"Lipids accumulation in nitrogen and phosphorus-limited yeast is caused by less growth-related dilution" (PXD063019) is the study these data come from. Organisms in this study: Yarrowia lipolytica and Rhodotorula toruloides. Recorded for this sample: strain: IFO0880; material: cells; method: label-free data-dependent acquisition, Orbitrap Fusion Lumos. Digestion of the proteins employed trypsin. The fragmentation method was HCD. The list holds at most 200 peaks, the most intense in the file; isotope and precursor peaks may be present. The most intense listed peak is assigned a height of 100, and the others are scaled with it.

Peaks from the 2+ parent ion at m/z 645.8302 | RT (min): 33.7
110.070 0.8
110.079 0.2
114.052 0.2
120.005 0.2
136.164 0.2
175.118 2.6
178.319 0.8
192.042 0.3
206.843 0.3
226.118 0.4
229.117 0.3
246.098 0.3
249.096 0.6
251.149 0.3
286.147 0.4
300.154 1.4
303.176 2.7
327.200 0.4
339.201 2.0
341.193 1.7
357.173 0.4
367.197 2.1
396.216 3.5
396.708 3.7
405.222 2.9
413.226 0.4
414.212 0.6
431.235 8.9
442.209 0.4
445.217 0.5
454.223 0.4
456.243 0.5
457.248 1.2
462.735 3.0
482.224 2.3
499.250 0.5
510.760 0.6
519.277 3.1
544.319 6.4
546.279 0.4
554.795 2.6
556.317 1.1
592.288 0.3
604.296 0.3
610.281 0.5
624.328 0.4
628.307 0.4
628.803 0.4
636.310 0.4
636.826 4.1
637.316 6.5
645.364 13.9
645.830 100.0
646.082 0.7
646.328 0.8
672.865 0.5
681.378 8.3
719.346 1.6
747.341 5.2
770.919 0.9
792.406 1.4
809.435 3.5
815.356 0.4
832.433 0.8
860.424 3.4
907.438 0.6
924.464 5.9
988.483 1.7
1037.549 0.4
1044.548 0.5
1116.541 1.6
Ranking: {"[Gln->pyro-Glu]-QAALDQHIQQR": "near certain"}
Modifications: cyclisation to pyroglutamate on the N-terminus | Molecular formula: C54H87N19O18 | Calculated monoisotopic mass: 1289.6476 Da | Bond coverage: 9 of 10 | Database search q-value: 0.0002 | Neutral mass: 1289.646 Da | Residues the ladder does not order: Q1-A2
What each peak is: imm. H at 110.070, y1 at 175.118, a3 at 226.118, internal-LD at 229.117, internal-HI at 251.149, y2-NH3 at 286.147, internal-ALD at 300.154, y2 at 303.176, a4 at 339.201, y5²⁺ at 341.193, internal-LDQ at 357.173, b4 at 367.197, y6-NH3²⁺ at 396.708, y6²⁺ at 405.222, y3-H2O at 413.226, y3-NH3 at 414.212, y3 at 431.235, y7-NH3²⁺ at 454.223, y7²⁺ at 462.735, b5 at 482.224, y8-NH3²⁺ at 510.760, y8²⁺ at 519.277, y4 at 544.319, y9-NH3²⁺ at 546.279, y9²⁺ at 554.795, b6 at 610.281, p-H2O²⁺ at 636.826, p-NH3²⁺ at 637.316, p²⁺ at 645.830, p²⁺ 13C at 646.328, y5 at 681.378, a7 at 719.346, b7 at 747.341, y6-NH3 at 792.406, y6 at 809.435, a8 at 832.433, b8 at 860.424, y7-NH3 at 907.438, y7 at 924.464, b9 at 988.483, y8 at 1037.549, b10 at 1116.541